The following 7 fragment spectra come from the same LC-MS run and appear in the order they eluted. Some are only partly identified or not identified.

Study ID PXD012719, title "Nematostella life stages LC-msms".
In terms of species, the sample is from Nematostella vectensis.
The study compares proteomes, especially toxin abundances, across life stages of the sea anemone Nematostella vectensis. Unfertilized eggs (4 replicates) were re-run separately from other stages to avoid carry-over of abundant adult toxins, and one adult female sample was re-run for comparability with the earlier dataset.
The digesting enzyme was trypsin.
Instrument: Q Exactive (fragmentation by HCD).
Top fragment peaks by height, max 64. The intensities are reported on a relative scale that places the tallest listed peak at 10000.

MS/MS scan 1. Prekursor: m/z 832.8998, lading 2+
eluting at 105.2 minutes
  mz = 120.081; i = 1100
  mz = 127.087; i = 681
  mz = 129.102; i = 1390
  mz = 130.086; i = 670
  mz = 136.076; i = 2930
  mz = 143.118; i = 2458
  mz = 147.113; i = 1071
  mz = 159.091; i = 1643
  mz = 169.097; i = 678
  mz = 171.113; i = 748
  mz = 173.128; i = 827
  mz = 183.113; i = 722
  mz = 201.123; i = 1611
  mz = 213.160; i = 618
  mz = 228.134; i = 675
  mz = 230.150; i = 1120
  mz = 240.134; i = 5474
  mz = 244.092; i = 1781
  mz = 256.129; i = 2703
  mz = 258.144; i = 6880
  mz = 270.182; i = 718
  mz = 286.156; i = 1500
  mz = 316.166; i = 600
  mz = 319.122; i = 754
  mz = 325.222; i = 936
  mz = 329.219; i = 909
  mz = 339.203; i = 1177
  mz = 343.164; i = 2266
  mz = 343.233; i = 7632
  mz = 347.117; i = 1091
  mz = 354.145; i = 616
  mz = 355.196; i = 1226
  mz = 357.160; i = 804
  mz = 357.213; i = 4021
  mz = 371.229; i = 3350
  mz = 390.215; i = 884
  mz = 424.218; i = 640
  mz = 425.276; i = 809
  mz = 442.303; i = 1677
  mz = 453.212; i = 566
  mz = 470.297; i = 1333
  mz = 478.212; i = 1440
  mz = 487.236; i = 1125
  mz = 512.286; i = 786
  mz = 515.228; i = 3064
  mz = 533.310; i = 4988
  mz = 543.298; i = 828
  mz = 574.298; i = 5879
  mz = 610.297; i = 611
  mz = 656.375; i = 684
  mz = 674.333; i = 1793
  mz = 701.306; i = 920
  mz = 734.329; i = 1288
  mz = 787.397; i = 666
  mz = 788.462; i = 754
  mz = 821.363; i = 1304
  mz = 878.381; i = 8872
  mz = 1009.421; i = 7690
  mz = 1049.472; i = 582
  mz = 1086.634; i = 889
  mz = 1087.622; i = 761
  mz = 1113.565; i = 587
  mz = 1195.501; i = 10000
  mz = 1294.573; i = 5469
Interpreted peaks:
  147.113 y1
  390.215 y3
  574.298 y5
  734.329 y6
  821.363 y7
  878.381 y8
  1009.421 y9
  1195.501 y10
  1294.573 y11
  201.123 b2
  258.144 b3
  371.229 b4
  470.297 b5
  656.375 b6
  129.102 y1-H2O
  130.086 y1-NH3
  316.166 y2-NH3
  183.113 b2-H2O
  240.134 b3-H2O
  173.128 a2
  230.150 a3
  343.233 a4
  442.303 a5
  143.118 GI-CO internal
  171.113 GI internal
  213.160 IV internal
  270.182 GIV internal
  286.156 VW internal
  357.213 SGIV internal
  159.091 imm W
Interpretation: LSGIVWMGSC[Carbamidomethyl]PSGWK (0.99)

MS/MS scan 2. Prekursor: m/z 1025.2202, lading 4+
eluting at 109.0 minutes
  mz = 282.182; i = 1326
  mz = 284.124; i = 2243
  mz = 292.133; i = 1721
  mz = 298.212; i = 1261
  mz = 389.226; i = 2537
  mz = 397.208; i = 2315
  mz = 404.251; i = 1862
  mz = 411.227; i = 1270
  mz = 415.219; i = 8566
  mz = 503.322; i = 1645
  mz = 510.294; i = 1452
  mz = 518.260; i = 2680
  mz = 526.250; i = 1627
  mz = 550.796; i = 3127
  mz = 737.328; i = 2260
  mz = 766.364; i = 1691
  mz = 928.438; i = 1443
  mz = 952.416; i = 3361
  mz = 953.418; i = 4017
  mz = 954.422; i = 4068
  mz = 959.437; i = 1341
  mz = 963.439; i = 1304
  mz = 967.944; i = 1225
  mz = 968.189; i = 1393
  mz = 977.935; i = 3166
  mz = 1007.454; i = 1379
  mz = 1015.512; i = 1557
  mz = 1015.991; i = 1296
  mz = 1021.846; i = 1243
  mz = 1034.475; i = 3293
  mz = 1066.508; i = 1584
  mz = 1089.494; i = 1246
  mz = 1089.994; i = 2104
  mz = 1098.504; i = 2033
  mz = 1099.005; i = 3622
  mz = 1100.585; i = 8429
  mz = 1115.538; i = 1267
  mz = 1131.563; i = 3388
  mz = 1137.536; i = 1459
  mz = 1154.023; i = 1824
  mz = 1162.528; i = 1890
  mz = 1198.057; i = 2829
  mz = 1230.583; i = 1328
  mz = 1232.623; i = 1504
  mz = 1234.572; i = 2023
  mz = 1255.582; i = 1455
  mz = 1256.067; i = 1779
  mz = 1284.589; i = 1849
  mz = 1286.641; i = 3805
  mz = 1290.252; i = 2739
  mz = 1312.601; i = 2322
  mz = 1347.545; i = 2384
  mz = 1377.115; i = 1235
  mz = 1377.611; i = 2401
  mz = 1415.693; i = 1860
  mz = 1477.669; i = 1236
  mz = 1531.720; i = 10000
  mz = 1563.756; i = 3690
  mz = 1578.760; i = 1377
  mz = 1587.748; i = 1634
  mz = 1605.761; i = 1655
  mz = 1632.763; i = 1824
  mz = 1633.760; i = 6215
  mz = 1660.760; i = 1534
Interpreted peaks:
  404.251 y3
  503.322 y4
  1100.585 y9
  550.796 y9++
  1286.641 y11
  1415.693 y12
  1578.760 y13
  977.935 y16++
  1034.475 y17++
  1098.504 y18++
  1162.528 y19++
  1198.057 y20++
  1255.582 y21++
  1312.601 y22++
  1377.115 y23++
  397.208 b4
  510.294 b5
  1230.583 b11
  1089.494 y18-H2O++
  1089.994 y18-NH3++
  1154.023 y19-NH3++
  282.182 LPA internal
  284.124 GEP internal
  411.227 PALE internal
  526.250 PALED internal
  1099.005 y18++ 13C
  1377.611 y23++ 13C
Interpretation: DLPALEDKC[Carbamidomethyl]TSLENDAQQLC[Carbamidomethyl]SEYEGEPEEEIVKEK as its M+2 isotope (0.95)

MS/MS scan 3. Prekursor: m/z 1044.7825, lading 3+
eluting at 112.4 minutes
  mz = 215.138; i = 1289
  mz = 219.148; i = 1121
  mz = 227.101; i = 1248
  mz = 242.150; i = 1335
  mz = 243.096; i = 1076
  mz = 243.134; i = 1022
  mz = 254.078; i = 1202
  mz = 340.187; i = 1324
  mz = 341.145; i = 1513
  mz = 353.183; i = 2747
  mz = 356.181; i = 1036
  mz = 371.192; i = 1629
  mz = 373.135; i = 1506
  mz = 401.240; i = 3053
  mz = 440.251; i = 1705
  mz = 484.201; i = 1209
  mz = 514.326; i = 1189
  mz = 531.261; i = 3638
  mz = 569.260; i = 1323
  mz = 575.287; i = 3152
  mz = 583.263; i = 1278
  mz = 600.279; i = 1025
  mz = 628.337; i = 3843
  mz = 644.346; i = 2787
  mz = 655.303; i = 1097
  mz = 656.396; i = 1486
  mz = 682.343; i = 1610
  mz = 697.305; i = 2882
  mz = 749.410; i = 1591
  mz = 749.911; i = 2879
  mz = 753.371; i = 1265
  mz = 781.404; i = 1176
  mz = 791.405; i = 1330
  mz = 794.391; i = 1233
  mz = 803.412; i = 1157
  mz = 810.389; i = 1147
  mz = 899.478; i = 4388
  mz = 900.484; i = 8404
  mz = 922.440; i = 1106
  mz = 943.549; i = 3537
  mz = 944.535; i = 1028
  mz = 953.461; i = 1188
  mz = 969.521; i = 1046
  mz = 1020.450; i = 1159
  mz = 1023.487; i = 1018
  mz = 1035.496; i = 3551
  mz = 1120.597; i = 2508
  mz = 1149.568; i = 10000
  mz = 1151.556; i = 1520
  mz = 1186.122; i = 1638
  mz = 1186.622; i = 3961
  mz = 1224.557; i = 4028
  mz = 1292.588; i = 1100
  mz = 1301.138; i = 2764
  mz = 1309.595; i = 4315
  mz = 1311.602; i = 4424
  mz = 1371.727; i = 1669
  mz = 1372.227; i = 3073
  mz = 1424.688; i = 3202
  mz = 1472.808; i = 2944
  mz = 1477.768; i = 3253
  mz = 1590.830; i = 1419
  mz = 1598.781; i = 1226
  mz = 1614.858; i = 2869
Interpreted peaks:
  697.305 y5
  810.389 y6
  1149.568 y9
  575.287 y9++
  1309.595 y10
  655.303 y10++
  1035.496 y8-NH3
Interpretation: GYPDSENTWESEEGLQC[Carbamidomethyl]PELIEEYEK as its M+1 isotope (0.55) / something unlisted (0.45)

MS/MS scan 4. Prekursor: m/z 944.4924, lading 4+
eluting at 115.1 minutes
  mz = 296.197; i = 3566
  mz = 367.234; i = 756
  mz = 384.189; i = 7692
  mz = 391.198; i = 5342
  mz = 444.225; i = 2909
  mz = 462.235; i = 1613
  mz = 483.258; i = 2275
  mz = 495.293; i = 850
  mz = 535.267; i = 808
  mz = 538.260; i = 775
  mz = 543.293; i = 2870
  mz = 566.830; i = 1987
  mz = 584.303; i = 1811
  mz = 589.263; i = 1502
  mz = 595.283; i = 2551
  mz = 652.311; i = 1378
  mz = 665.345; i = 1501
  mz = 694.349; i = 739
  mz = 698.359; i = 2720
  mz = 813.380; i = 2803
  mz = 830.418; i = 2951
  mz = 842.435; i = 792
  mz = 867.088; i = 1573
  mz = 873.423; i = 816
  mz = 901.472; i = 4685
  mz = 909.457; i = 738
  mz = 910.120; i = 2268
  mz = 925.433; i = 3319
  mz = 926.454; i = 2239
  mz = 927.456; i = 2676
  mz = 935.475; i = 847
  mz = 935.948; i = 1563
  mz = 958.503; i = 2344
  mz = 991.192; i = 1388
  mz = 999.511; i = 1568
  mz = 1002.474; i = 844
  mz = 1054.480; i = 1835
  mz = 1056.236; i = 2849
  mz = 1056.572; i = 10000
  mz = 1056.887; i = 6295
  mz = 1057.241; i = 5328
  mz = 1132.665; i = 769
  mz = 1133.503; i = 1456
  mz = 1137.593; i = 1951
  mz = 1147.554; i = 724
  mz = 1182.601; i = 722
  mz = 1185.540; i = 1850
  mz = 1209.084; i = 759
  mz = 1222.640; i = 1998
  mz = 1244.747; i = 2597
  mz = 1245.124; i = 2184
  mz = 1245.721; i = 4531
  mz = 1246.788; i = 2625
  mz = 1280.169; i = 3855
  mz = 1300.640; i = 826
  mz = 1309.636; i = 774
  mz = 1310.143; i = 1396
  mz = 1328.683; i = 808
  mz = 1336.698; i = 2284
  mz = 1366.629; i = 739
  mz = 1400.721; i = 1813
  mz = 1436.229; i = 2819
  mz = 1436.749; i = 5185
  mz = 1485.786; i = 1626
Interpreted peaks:
  1147.554 y9
  999.511 y17++
  1137.593 y19++
  1222.640 y21++
  1280.169 y22++
  1336.698 y23++
  1400.721 y24++
  1436.229 y25++
  1485.786 y26++
  1056.236 y28+++
  1182.601 y31+++
  391.198 b3
  1300.640 y11-NH3
  589.263 b5-H2O
  296.197 PVV internal
  367.234 PVVA internal
  495.293 PVVAQ internal
  1056.572 y28+++ 13C
Interpretation: NLYSEPVVAQIDGLYLLVRPNTGIHYNAEKEEK as its M+2 isotope (0.80) / NLYSEPVVAQ[Deamidated]IDGLYLLVRPNTGIHYNAEKEEK as its M+1 isotope (0.05)
Deamidation and a 13C precursor both add about 1 Da.

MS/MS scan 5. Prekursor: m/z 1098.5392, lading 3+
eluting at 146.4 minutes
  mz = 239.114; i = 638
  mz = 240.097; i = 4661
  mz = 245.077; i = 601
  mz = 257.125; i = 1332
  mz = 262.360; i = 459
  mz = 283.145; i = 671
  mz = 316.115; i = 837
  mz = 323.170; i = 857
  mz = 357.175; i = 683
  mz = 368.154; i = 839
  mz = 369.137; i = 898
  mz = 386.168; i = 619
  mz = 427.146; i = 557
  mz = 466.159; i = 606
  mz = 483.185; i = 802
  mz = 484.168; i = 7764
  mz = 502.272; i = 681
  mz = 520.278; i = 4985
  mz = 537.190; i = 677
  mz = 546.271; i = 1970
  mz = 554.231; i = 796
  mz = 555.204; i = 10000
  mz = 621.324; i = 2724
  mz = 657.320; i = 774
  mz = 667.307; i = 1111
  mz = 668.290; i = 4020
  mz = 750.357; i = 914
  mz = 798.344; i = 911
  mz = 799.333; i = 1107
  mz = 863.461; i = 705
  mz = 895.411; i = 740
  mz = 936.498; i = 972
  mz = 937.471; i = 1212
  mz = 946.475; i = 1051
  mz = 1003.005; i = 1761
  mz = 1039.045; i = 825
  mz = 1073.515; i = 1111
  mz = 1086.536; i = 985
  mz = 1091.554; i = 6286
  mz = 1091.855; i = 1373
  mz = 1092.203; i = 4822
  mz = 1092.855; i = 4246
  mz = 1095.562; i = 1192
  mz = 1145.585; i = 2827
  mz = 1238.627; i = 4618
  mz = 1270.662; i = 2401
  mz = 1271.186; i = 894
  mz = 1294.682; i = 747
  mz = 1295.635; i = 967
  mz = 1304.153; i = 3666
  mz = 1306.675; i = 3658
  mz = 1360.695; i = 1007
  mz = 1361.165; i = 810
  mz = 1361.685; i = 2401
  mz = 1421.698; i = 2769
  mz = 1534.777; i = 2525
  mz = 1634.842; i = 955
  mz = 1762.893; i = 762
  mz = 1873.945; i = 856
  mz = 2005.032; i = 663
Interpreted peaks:
  520.278 y4
  621.324 y5
  863.461 y7
  1091.554 y9
  546.271 y9++
  1306.675 y11
  1421.698 y12
  1534.777 y13
  1762.893 y15
  1145.585 y20++
  1238.627 y21++
  1304.153 y22++
  1360.695 y23++
  257.125 b2
  386.168 b3
  502.272 y4-H2O
  1873.945 y16-NH3
  937.471 y16-NH3++
  1086.536 y19-NH3++
  1295.635 y22-NH3++
  239.114 b2-H2O
  240.097 b2-NH3
  368.154 b3-H2O
  369.137 b3-NH3
  483.185 b4-H2O
  484.168 b4-NH3
  555.204 b5-NH3
  667.307 b6-H2O
  668.290 b6-NH3
  798.344 b7-H2O
  799.333 b7-NH3
  1091.855 precursor-H2O+++
  1092.203 precursor-NH3+++
  245.077 ED internal
  316.115 EDA internal
  357.175 QEV internal
Interpretation: QQEDALMWTNAIQEVIDSKPMIETPFEK as its M+2 isotope (0.99)

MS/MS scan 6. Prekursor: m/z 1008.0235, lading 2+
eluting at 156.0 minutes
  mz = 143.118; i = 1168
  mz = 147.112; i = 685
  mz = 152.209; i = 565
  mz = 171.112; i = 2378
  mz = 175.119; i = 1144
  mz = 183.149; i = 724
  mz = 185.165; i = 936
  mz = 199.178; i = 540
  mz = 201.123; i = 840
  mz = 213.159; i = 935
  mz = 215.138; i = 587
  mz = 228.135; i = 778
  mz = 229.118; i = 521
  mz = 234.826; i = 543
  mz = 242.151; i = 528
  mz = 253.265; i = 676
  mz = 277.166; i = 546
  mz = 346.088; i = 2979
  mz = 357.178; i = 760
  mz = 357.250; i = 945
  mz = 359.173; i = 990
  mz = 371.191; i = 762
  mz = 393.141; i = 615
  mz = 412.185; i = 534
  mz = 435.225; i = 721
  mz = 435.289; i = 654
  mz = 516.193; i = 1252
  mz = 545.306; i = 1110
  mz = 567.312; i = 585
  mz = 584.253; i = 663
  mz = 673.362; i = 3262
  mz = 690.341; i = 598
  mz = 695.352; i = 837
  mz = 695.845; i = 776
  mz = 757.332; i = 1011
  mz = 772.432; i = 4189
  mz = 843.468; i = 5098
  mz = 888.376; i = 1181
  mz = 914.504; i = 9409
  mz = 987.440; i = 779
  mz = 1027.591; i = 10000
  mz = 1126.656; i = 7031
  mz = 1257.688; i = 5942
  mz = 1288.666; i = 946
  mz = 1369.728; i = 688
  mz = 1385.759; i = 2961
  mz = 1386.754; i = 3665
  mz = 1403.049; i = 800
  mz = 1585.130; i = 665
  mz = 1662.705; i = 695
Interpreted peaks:
  175.119 y1
  545.306 y4
  673.362 y5
  772.432 y6
  843.468 y7
  914.504 y8
  1027.591 y9
  1126.656 y10
  1257.688 y11
  1385.759 y12
  171.112 b2
  516.193 b5
  757.332 b7
  888.376 b8
  987.440 b9
  143.118 a2
  185.165 VI-CO internal
  201.123 DL-CO internal
  213.159 VI internal
  228.135 VQ internal
  229.118 DL internal
  242.151 LQ internal
  346.088 DDD internal
  357.178 DLQ internal
  359.173 QMV internal
  371.191 EQL internal
  1386.754 y12 13C
Interpretation: AVDDDLQMVIAAVQEQLR as its M+1 isotope (0.99)

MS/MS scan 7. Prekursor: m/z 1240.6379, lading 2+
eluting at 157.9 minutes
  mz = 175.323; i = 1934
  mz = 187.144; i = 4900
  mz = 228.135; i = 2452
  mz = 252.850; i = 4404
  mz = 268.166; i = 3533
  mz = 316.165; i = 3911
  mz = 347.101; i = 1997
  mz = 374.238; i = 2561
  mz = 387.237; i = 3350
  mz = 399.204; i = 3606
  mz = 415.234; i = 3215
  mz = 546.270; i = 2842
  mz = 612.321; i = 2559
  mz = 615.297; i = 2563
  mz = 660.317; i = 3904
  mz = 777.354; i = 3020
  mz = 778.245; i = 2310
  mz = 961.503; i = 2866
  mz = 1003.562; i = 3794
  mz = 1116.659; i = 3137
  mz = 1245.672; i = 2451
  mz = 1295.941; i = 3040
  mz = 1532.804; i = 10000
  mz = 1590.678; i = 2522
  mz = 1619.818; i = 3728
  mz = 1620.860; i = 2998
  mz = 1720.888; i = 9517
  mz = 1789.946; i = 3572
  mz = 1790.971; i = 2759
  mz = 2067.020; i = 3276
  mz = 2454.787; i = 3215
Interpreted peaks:
  374.238 y4
  961.503 y9
  1532.804 y14
  1619.818 y15
  1720.888 y16
  316.165 b3
  415.234 b4
  546.270 b5
  660.317 b6
  387.237 a4
  228.135 GGI internal
  268.166 PAV internal
  399.204 PAVM internal
Interpretation: FPAVMNVTSPVDFLSNLSWGGIK as its M+1 isotope (0.90)